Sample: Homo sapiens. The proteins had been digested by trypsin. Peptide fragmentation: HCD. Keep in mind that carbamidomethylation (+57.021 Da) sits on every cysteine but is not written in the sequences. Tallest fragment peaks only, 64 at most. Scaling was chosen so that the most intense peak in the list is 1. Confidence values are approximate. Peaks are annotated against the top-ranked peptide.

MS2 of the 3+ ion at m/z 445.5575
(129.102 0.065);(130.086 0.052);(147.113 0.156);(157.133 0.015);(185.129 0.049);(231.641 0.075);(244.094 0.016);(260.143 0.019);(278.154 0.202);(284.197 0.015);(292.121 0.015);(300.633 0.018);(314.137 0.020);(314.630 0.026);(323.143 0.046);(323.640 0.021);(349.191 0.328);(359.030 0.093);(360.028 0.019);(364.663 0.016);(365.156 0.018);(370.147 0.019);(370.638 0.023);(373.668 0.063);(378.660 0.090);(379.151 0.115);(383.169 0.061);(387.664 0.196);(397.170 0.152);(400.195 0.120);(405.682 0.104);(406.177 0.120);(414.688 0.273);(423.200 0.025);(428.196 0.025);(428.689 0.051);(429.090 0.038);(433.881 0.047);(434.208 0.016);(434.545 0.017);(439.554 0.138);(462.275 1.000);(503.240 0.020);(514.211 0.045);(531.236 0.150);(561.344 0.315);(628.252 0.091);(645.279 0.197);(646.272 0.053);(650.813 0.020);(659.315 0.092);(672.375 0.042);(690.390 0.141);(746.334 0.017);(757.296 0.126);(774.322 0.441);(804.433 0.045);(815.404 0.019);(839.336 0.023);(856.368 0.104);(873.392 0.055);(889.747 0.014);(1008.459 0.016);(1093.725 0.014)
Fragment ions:
m/z 147.113: y1 +K
m/z 278.154: y2 +M
m/z 349.191: y3 +A
m/z 462.275: y4 +L
m/z 231.641: y4++
m/z 561.344: y5 +V
m/z 690.390: y6 +E
m/z 804.433: y7 +N
m/z 400.195: b3 +QRD
m/z 531.236: b4 +M
m/z 645.279: b5 +N
m/z 323.143: b5++
m/z 774.322: b6 +E
m/z 387.664: b6++
m/z 873.392: b7 +V
m/z 129.102: y1-H2O
m/z 130.086: y1-NH3
m/z 260.143: y2-H2O
m/z 672.375: y6-H2O
m/z 383.169: b3-NH3
m/z 514.211: b4-NH3
m/z 628.252: b5-NH3
m/z 314.137: b5-H2O++
m/z 314.630: b5-NH3++
m/z 757.296: b6-NH3
m/z 378.660: b6-H2O++
m/z 379.151: b6-NH3++
m/z 856.368: b7-NH3
m/z 428.196: b7-H2O++
m/z 428.689: b7-NH3++
m/z 503.240: a4
m/z 439.554: p-H2O+++
m/z 157.133: LA-CO internal
m/z 185.129: LA internal
m/z 244.094: NE internal
m/z 284.197: VLA internal
Candidate: QRDMNEVLAMK, confident
PTMs: none
Formula: C54H95N17O18S2
Calculated mass: 1333.6482 Da
Mass error: +1.8 ppm
Explained intensity: 77%
Bond coverage: 8 of 10
From protein: Ankyrin repeat and MYND domain-containing protein 2 (ANKMY2, Q8IV38)
Residues whose order the peaks leave open: Q1-D3